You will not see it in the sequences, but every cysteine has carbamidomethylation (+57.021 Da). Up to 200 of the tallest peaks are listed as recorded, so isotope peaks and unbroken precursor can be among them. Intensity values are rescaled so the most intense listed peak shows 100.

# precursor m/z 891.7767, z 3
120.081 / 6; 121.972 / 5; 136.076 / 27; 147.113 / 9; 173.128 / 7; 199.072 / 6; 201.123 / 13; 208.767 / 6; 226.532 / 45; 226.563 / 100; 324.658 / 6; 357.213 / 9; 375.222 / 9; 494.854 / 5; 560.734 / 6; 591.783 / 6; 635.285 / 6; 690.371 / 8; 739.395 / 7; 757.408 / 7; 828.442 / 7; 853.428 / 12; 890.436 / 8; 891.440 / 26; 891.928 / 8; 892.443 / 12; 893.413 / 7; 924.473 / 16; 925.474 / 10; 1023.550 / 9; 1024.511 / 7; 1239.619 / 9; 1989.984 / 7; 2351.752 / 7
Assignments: y1 +K 147.11, y3 +LD 375.22, y6 +ESV 690.37, y7 +Y 853.43, y8 +A 924.47, y9 +V 1023.55, y11 +SE 1239.62, b2 +SL 201.12, b4 +VG 357.21, b8 757.41, y16-H2O++ 893.41, b8-H2O 739.40, a2 173.13, Y immonium 136.08, y8 isotope 925.47
Putative IDs:
  SLVGIASEIQGTDYSEVAYESVLDK, 90%
PTMs: none | Chemical formula: C117H185N27O44 | Error: +0.5 ppm | Intensity explained: 36% | Protein: Cofilin (FOMPIDRAFT_1024976, S8DWI5) | Residues: 110-134 | Neutral mass: 2672.308 Da | Order not shown by the fragments: S1-L2, V3-G4, I5-E8, I9-Y14, S15-E16, E20-V22, L23-D24

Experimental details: The material is from Fomitopsis pinicola. Protease: trypsin. The mass spectrometer was Orbitrap Exploris 480.